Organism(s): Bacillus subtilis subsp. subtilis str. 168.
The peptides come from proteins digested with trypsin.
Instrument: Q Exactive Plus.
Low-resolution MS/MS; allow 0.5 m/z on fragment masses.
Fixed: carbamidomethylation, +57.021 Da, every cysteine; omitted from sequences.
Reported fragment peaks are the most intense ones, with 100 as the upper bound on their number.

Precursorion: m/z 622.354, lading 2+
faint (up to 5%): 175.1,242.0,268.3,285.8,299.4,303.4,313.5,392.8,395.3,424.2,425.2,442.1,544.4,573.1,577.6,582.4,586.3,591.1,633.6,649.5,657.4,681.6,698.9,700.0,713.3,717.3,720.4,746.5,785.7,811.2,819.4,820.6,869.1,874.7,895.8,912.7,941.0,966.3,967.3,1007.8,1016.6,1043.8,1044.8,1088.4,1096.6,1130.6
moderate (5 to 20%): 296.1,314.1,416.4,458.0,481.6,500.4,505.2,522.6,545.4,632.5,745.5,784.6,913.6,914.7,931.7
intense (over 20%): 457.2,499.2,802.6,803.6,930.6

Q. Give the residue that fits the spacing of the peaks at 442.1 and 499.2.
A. A gap of 57.1 fits glycine (G), residue mass 57.0.

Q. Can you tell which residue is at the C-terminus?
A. Arginine, symbol R.

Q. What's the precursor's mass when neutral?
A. The m/z less the proton mass (1.00728), all multiplied by 2, is 1242.693 Da.

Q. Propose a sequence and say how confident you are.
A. [Formyl]-ATLQGLSELKR
ID confidence: fairly high, 90%

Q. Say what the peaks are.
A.
- 175.1: y_1
- 296.1: b_3-H2O
- 303.4: y_2
- 314.1: b_3
- 416.4: y_3
- 424.2: b_4-H2O
- 425.2: b_4-NH3
- 442.1: b_4
- 457.2: y_8-H2O(2+) or y_8-NH3(2+)
- 499.2: b_5
- 522.6: y_9(2+)
- 545.4: y_4
- 632.5: y_5
- 633.6: y_5 iso1
- 745.5: y_6
- 746.5: y_6 iso1
- 784.6: y_7-H2O
- 785.7: y_7-H2O iso1
- 802.6: y_7
- 803.6: y_7 iso1
- 912.7: y_8-H2O
- 913.6: y_8-NH3 or a_9
- 930.6: y_8
- 931.7: y_8 iso1
- 1043.8: y_9

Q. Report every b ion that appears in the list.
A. b3, b4 and b5.

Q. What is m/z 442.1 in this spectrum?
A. The ion at m/z 442.1 is b_4, corresponding to the first 4 residues (ATLQ), charge 1+.

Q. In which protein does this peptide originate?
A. Small ribosomal subunit protein uS5 (rpsE, P21467), residues 139 to 149.

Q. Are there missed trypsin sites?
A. 1 missed, following K10.